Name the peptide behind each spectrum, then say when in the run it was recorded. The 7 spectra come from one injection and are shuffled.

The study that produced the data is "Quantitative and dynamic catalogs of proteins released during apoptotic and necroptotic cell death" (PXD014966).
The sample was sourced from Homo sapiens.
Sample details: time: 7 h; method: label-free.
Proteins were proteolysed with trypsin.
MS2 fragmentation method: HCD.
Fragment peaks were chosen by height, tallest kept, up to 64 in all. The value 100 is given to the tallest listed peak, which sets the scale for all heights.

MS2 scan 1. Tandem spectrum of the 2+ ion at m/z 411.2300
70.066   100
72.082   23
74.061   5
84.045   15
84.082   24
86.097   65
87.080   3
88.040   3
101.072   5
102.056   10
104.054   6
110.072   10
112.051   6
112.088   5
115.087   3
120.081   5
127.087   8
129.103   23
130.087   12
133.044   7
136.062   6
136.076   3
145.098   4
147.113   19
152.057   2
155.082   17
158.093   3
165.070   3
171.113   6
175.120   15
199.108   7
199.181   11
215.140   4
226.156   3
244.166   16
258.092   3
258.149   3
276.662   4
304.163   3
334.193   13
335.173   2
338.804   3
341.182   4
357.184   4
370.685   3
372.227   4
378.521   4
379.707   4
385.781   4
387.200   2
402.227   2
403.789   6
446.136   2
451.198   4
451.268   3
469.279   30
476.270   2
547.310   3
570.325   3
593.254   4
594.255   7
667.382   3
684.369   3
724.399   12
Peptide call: PGPTPPGAK (prob. 0.99)
Fragment matches: 70.066: P immonium; 74.061: T immonium; 84.082: K-NH3 immonium; 127.087: a2; 129.103: y1-H2O; 130.087: y1-NH3; 147.113: y1; 155.082: b2; 258.149: y3-NH3; 276.662: y6-H2O++; 334.193: y7++; 335.173: b4-H2O; 372.227: y4; 402.227: precursor-H2O++; 469.279: y5; 570.325: y6; 667.382: y7; 724.399: y8
Eluted at 19.2 min

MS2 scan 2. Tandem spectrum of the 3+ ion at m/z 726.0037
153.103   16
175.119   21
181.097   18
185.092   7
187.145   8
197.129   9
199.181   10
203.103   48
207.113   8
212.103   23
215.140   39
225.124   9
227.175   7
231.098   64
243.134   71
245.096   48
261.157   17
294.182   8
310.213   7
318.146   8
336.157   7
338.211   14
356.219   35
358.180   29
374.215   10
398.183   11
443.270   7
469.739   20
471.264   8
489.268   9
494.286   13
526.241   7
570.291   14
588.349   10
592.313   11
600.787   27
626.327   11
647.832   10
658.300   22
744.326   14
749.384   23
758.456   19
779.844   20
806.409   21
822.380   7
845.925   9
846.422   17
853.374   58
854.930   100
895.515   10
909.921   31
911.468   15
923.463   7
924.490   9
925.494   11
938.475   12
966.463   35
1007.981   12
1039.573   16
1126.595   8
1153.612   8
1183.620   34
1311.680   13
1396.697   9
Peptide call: PM(ox)LIFAGDDFDVTEDYRR (prob. 0.99)
Fragment matches: 175.119: y1; 181.097: b2-CH4SO; 245.096: b2; 294.182: b3-CH4SO; 358.180: b3; 374.215: M(ox)LI internal; 443.270: a4; 469.739: y7++; 471.264: b4; 494.286: y3; 600.787: y9++; 658.300: y10++; 744.326: y12++; 779.844: y13++; 822.380: y6-NH3; 853.374: y14++; 909.921: y15++; 938.475: y7; 966.463: y16++
Eluted at 85.2 min

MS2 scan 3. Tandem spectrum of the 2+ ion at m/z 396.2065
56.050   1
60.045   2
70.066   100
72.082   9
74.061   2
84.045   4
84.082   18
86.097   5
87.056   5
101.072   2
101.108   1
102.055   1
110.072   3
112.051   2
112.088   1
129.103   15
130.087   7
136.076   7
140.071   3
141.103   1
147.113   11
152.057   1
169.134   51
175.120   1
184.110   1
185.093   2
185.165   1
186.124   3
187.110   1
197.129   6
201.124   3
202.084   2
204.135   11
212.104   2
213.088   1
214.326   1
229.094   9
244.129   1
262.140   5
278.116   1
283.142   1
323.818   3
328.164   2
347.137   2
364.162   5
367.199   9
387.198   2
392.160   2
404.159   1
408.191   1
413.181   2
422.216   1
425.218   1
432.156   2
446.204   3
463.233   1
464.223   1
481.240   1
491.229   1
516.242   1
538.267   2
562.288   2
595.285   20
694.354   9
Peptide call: PVGGNYGK (prob. 0.99)
Fragment matches: 70.066: P immonium; 72.082: V immonium; 84.082: K-NH3 immonium; 87.056: N immonium; 101.108: K immonium; 129.103: y1-H2O; 130.087: y1-NH3; 136.076: Y immonium; 147.113: y1; 169.134: a2; 186.124: y2-H2O; 187.110: y2-NH3; 197.129: b2; 204.135: y2; 229.094: GGN internal; 278.116: NY internal; 328.164: VGGN internal; 367.199: y3; 387.198: precursor-H2O++; 392.160: GGNY internal; 408.191: b5-NH3; 425.218: b5; 463.233: y4-H2O; 481.240: y4; 538.267: y5; 595.285: y6; 694.354: y7
Eluted at 13.8 min

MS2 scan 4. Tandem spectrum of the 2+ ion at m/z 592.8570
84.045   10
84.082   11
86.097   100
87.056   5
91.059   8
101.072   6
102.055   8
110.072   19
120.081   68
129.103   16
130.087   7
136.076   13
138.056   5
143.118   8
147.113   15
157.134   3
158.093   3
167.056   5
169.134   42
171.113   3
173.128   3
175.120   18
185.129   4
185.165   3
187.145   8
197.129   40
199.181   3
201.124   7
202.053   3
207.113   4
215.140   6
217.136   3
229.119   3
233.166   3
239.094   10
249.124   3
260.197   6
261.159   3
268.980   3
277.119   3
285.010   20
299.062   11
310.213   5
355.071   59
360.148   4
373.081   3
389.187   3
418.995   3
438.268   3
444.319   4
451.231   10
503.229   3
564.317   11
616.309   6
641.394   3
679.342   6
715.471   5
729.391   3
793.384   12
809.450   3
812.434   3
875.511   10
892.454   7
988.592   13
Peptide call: PVIC(cam)SLAAIIK (prob. 0.99)
Fragment matches: 84.082: K-NH3 immonium; 86.097: L/I immonium; 129.103: y1-H2O; 130.087: y1-NH3; 147.113: y1; 169.134: a2; 197.129: b2; 260.197: y2; 310.213: b3; 444.319: y4; 715.471: y7; 812.434: b8; 875.511: y8; 988.592: y9
Eluted at 91.6 min

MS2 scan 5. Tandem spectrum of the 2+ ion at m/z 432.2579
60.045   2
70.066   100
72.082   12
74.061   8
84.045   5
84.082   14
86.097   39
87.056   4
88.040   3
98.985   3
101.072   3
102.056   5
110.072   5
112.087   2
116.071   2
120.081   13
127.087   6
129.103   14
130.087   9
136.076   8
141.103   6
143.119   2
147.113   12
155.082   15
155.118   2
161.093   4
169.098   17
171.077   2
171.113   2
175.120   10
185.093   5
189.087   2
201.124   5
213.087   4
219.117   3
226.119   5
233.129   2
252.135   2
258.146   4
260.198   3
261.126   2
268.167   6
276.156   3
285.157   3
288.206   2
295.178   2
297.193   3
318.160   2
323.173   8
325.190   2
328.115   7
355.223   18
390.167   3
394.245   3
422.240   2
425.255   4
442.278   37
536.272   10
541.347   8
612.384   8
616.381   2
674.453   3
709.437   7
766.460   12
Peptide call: PGPAVPGLR (prob. 0.99)
Fragment matches: 70.066: P immonium; 72.082: V immonium; 86.097: L/I immonium; 112.087: R-NH3 immonium; 127.087: a2; 141.103: PA-CO internal; 143.119: AV-CO internal; 155.082: b2; 169.098: PA internal; 171.113: AV internal; 175.120: y1; 226.119: GPA internal; 252.135: b3; 268.167: PAV internal; 288.206: y2; 295.178: a4; 323.173: b4; 325.190: GPAV internal; 355.223: y7++; 394.245: a5; 422.240: b5; 425.255: y4-NH3; 442.278: y4; 541.347: y5; 612.384: y6; 709.437: y7; 766.460: y8
Eluted at 49.0 min

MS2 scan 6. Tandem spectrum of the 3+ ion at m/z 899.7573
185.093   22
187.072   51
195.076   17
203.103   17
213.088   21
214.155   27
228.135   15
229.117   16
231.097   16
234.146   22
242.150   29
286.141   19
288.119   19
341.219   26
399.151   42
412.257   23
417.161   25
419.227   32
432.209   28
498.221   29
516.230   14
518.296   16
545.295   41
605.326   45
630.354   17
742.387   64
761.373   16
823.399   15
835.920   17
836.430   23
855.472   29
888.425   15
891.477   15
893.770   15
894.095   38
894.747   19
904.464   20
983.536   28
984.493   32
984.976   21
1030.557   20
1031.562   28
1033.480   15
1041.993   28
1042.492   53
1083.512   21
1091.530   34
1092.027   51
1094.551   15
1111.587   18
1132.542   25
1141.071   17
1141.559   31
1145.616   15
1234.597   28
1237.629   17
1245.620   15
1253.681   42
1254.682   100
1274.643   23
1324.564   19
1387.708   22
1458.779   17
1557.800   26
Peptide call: ETGEVVDC(cam)HLSDMLQQLHSVNASK (prob. 0.99)
Fragment matches: 187.072: GE internal; 203.103: a2; 213.088: b2-H2O; 214.155: LQ-CO internal; 229.117: EV internal; 231.097: b2; 234.146: y2; 242.150: LQ internal; 286.141: GEV internal; 288.119: b3; 399.151: b4-H2O; 417.161: b4; 419.227: y4; 498.221: b5-H2O; 516.230: b5; 518.296: y5; 605.326: y6; 742.387: y7; 835.920: y15++; 855.472: y8; 893.770: precursor-H2O+++; 894.095: precursor-NH3+++; 904.464: y16++; 983.536: y9; 984.493: y17++; 1033.480: y18-NH3++; 1041.993: y18++; 1042.492: y18++ isotope; 1091.530: y19++; 1092.027: y19++ isotope; 1094.551: y10-NH3; 1111.587: y10; 1132.542: y20-NH3++; 1141.071: y20++; 1324.564: b12-H2O; 1557.800: y14
Eluted at 82.5 min

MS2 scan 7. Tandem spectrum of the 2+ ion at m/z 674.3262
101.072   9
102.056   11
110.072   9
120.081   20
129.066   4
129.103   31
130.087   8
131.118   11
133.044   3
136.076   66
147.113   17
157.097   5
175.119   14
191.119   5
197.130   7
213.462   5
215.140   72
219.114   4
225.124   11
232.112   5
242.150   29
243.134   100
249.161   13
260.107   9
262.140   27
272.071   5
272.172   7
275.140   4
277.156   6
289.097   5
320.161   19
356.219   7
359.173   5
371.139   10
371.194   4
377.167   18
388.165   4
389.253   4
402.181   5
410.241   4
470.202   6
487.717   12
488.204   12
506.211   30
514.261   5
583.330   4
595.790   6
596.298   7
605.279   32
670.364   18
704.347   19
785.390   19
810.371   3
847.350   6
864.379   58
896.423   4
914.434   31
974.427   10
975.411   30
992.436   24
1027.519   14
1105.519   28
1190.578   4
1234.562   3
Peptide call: LQ(deam)IQC(cam)VVEDDK (prob. 0.99)
Fragment matches: 101.072: Q immonium; 102.056: E immonium; 129.103: y1-H2O; 130.087: y1-NH3; 133.044: C(cam) immonium; 147.113: y1; 215.140: a2; 225.124: b2-H2O; 232.112: C(cam)V-CO internal; 242.150: IQ internal; 243.134: b2; 260.107: C(cam)V internal; 262.140: y2; 289.097: QC(cam) internal; 356.219: b3; 359.173: C(cam)VV internal; 371.194: Q(deam)IQ internal; 377.167: y3; 388.165: QC(cam)V internal; 402.181: IQC(cam) internal; 487.717: y8-H2O++; 488.204: y4-H2O; 506.211: y4; 605.279: y5; 704.347: y6; 847.350: y7-NH3; 864.379: y7; 974.427: y8-H2O; 975.411: y8-NH3; 992.436: y8; 1105.519: y9; 1234.562: y10
Eluted at 59.6 min